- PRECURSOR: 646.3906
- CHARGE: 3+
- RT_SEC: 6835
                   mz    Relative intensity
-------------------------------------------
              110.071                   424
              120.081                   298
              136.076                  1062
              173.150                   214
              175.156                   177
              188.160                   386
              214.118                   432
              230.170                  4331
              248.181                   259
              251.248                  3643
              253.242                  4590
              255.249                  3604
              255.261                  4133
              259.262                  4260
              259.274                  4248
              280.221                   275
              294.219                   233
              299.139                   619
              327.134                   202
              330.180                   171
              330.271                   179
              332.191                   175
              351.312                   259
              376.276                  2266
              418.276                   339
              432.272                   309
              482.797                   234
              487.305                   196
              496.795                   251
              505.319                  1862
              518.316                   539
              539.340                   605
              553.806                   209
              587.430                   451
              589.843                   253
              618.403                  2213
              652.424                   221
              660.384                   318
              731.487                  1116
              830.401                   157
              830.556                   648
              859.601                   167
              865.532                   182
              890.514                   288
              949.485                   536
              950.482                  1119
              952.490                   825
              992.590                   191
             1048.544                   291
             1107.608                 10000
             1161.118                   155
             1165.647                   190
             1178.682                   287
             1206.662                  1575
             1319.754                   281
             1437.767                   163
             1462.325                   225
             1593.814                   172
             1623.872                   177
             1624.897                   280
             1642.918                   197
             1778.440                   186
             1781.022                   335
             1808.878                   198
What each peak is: 376.276 y1 +K[TMT6plex], 505.319 y2 +E, 618.403 y3 +I, 731.487 y4 +I, 830.556 y5 +V, 587.430 b1 +[TMT6plex]-K[TMT6plex], 294.219 b1^2+, 432.272 b3^2+ +FE, 992.590 b4 +E, 496.795 b4^2+, 1107.608 b5 +D, 1319.754 b7 +VI, 660.384 b7^2+, 487.305 y2-H2O, 120.081 Imm-F, 230.170 intact tag
Plausible peptides:
* [TMT6plex]-K[TMT6plex]FEEDVIIEK[TMT6plex] (prob. 0.99)
Mods: a TMT 6/10/11-plex tag on the N-terminus, a TMT 6/10/11-plex tag on K1 and a TMT 6/10/11-plex tag on K10
Formula: C81[13C]12H152N15[15N]3O25
Precursor mass error: +0.5 ppm
Explained intensity: 39%
Backbone bonds with an ion: 8 of 9
Source protein: Transmembrane protein (MGAL_10B059819, A0A8B6CP27)
Protein's organism: Mytilus galloprovincialis
Residues the ladder does not order: F2-E3

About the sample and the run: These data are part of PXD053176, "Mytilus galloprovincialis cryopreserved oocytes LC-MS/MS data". Organism of origin: Mytilus galloprovincialis. Protein extraction, acetone precipitation, TCEP reduction, iodoacetamide alkylation, trypsin digestion, TMT10plex labelling, multiplexing and pre-fractionation into 8 fractions; LC-ESI-MS/MS on an LTQ Orbitrap Elite. Sample conditions: material: oocytes; multiplexed conditions: seawater control, DMSO 1.5 M, ethylene glycol 1.5 M, each cryoprotectant with flash freezing or monitored slow freezing; fraction: 4. The protease here was trypsin. Data acquired on LTQ Orbitrap Elite.